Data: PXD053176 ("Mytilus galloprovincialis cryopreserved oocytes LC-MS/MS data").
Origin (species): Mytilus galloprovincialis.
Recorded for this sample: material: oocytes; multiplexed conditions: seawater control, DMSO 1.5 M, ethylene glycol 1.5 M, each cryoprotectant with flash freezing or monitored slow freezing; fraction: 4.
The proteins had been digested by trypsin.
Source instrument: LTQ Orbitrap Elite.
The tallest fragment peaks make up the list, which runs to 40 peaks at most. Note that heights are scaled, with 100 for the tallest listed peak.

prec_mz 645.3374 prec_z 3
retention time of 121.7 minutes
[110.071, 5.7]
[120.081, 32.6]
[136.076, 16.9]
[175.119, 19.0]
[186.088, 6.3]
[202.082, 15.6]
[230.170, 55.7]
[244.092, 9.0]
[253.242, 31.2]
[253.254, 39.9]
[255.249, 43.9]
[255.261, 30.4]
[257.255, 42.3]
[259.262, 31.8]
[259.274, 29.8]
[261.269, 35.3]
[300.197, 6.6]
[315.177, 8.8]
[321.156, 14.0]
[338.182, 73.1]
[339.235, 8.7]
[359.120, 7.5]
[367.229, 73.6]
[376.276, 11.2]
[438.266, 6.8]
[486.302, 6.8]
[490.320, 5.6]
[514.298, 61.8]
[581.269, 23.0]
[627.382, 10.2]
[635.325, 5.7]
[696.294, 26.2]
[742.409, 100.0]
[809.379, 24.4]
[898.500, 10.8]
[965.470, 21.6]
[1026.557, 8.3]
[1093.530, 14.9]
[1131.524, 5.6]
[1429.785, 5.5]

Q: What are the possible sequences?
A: [TMT6plex]-HFIDVGAGVIDQDYR (confidence 99%)

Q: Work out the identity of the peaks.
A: b4+ (742.409); b1+ (367.229); y2+ (338.182); b2+ (514.298); intact tag (230.170); imm F (120.081); y5+ (696.294); y6+ (809.379); y4+ (581.269); y8+ (965.470); y1+ (175.119); imm Y (136.076); y10+ (1093.530); y2-NH3+ (321.156); b6+ (898.500); b3+ (627.382); int DQ (244.092); a1+ (339.235); b8+ (1026.557); int DQD (359.120); a2+ (486.302); int GAG (186.088); imm H (110.071)

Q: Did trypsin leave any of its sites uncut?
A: No.

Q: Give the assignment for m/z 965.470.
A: The annotation at m/z 965.470 is y8+, which stands for the last 8 residues (GVIDQDYR), charge 1+.

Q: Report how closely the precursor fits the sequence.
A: Error +0.4 ppm vs. calculated m/z 645.3372.

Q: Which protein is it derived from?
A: Deoxyuridine 5'-triphosphate nucleotidohydrolase (MGAL_10B011480, A0A8B6GLS4), residues 87 to 101 (shared; other genes: 1).